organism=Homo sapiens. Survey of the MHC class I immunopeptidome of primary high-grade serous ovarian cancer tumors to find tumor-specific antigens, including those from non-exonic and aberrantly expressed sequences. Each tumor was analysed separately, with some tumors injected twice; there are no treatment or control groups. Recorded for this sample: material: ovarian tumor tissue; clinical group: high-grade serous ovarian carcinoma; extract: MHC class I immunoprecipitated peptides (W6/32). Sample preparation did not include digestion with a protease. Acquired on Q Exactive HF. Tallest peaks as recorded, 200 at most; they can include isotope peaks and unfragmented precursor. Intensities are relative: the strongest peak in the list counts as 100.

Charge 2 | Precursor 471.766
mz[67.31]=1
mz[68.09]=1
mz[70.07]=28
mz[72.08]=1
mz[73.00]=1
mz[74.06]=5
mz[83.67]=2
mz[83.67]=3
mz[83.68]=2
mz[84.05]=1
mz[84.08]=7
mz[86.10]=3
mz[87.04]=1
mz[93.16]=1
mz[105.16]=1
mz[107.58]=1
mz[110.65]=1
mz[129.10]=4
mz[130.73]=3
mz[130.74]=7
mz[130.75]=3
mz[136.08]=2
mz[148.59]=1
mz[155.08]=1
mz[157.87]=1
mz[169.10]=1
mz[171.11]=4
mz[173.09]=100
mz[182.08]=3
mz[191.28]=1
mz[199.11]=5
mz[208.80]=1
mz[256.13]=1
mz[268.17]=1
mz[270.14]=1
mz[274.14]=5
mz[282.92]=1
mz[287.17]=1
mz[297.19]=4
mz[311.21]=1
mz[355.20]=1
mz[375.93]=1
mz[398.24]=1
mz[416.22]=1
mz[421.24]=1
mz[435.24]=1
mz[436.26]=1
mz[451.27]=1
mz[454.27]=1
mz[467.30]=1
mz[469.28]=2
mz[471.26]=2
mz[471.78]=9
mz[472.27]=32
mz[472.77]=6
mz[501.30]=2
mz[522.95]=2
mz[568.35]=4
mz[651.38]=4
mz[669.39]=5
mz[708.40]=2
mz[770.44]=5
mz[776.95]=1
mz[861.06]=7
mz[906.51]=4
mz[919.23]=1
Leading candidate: TPAKAVTTPG (confident)
Formula: C41H71N11O14
Theoretical neutral mass: 941.5182 Da
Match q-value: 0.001
Observed mass: 941.517 Da
Peak identities:
70.07	immonium P
72.08	immonium V
74.06	a1+
84.08	immonium K-NH3
155.08	y2-H2O+
169.10	int PA
171.11	a2+
173.09	y2+
199.11	b2+
256.13	y3-H2O+
270.14	b3+
274.14	y3+
297.19	int PAK
398.24	b4+
421.24	y9++
451.27	b5-H2O+
467.30	int PAKAV
469.28	b5+
568.35	b6+
651.38	b7-H2O+
669.39	b7+
770.44	b8+